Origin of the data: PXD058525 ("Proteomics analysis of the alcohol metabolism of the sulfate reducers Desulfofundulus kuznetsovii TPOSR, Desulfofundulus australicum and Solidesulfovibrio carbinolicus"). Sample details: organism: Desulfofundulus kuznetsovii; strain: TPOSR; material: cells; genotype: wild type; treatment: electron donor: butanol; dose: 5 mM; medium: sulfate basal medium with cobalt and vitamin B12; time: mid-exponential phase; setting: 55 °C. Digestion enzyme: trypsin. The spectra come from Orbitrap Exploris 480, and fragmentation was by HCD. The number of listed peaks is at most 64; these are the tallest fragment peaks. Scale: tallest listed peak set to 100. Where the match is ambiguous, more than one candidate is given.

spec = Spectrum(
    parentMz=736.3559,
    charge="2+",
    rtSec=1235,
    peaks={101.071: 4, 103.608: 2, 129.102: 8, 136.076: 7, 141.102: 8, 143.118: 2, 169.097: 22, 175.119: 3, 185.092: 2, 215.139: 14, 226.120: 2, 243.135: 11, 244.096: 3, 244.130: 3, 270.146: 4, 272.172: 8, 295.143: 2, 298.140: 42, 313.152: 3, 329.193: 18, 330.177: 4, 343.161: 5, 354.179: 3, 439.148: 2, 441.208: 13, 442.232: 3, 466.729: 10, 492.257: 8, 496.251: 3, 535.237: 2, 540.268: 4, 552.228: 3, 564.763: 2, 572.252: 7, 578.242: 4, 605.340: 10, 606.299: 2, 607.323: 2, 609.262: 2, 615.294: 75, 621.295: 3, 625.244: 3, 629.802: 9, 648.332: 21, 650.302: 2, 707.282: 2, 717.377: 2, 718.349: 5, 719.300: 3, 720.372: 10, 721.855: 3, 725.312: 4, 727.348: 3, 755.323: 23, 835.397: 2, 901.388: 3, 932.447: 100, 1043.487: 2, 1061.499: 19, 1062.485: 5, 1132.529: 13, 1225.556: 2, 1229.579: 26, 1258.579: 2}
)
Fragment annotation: 175.119 is y1, 329.193 is y3, 492.257 is y4, 605.340 is y5, 720.372 is y6, 835.397 is y7, 932.447 is y8, 466.729 is y8++, 1061.499 is y9, 1132.529 is y10, 1229.579 is y11, 615.294 is y11++, 243.135 is b2, 540.268 is b5, 1043.487 is y9-H2O, 215.139 is a2, 727.348 is parent-H2O++, 141.102 is int(PA-CO), 169.097 is int(PA), 298.140 is int(EPA), 625.244 is int(PAEPDD), 136.076 is Imm-Y
Sequence: LEPAEPDDLYPGR
Probability correct: 98%
Mods: none
Bonds covered: 10 of 12
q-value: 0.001
Measured neutral mass: 1470.697 Da
Order taken from the database: L1-E2, P11-G12